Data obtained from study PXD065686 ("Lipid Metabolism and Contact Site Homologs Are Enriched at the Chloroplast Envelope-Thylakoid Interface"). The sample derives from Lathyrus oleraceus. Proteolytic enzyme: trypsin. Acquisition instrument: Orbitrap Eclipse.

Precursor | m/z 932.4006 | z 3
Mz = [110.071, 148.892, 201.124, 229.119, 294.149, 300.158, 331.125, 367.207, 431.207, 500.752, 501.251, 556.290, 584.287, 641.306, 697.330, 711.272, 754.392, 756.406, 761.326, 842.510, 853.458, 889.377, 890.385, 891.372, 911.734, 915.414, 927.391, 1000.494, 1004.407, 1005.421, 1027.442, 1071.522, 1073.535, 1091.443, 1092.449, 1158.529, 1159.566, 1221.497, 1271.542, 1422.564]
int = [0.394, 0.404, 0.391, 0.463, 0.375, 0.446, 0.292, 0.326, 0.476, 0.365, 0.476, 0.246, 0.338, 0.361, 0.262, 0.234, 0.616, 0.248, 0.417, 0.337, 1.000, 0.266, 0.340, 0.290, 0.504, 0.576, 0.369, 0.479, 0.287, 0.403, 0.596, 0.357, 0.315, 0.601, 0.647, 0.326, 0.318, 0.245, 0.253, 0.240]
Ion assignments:
y2 +M(+15.99)K	294.15
y3 +H	431.21
y6 +SNE	761.33
y8 +NE	1004.41
y9 +S	1091.44
b2 +VE	229.12
b3 +A	300.16
b5 +FH	584.29
b6 +G	641.31
b7 +L	754.39
b8 +V	853.46
b9 +M(+15.99)	1000.49
b9 2+	500.75
b10 +A	1071.52
y3-CH4SO	367.21
y6-CH4SO	697.33
y9-CH4SO	1027.44
a2	201.12
a5	556.29
internal-ESN	331.13
H immonium	110.07
y9 13C	1092.45
Peptide call: VEAFHGLVM(+15.99)ASSESNESNESNEHM(+15.99)K
Probability correct: 0.99
Calculated mass: 2794.1810 Da | Mass error: -0.4 ppm | Matched intensity: 61% | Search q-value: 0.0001